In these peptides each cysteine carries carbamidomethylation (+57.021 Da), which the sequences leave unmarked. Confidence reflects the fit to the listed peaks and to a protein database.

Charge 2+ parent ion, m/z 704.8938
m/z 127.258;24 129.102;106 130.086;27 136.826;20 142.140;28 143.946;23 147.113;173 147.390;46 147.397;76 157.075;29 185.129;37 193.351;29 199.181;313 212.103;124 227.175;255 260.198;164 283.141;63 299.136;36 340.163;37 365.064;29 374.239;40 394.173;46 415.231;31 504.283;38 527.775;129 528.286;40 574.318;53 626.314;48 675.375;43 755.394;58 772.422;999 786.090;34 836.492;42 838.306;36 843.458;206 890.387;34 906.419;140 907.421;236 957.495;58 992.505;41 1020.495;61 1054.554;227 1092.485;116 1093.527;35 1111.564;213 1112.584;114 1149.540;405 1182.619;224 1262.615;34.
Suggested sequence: LLAGPNAPTAENLK
Estimated probability: 0.99
Runners-up: nothing close
Mods: none
Chemical formula: C62H105N17O20
Theoretical neutral mass: 1407.7722 Da
Error: +0.6 ppm
Explained intensity: 66%
Cleavages seen: 11 of 13
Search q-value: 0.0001
Protein's organism: Trichoplusia ni
Neutral mass: 1407.773 Da
Stretches of unproven order: A10-E11
Ions assigned:
772.422 → y7
199.181 → a2
227.175 → b2
1054.554 → y10
1182.619 → y12
1111.564 → y11
843.458 → y8
147.113 → y1
260.198 → y2
527.775 → y10^2+
212.103 → internal PN
129.102 → y1-18
283.141 → internal PNA
755.394 → y7-17
957.495 → y9
574.318 → y5
626.314 → internal PTAENL
675.375 → y6
374.239 → y3
185.129 → internal LA
340.163 → internal AGPN
130.086 → y1-17

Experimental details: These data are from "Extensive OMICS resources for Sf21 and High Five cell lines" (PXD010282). Species listed for the study: Spodoptera frugiperda and Trichoplusia ni. The sample: strain: High Five; material: cells; extract: tryptic peptides, high pH reversed-phase prefractionated; method: MaxQuant Andromeda peak list, HCD FTMS. Protein digestion was performed with trypsin. Fragment peaks have been charge-reduced to 1+ wherever their charge could be determined.